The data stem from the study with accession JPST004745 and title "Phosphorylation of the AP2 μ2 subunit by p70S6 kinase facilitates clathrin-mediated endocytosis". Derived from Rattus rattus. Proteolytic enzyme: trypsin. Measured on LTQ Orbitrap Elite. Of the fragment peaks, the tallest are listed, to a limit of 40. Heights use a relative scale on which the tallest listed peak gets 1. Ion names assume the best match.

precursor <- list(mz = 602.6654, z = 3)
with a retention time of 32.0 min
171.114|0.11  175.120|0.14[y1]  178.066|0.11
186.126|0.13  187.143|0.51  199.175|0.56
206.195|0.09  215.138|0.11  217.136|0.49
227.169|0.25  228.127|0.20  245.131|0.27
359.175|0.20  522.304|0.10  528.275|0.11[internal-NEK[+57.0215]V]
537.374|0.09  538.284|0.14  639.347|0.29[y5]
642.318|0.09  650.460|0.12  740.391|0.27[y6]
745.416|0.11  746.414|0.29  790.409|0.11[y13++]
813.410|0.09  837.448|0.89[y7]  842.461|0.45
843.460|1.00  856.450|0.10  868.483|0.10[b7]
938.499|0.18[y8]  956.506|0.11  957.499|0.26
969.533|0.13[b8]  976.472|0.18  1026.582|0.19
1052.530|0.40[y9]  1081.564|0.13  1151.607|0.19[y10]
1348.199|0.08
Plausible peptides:
#1 ILNEK[+57.0215]VNTPTTTVYR [45%]
#2 [+57.0215]-ILNEKVNTPTTTVYR [20%]
#3 ILNE[+57.0215]KVNTPTTTVYR [10%]
Localization is not certain.
Precursor neutral mass: 1804.974 Da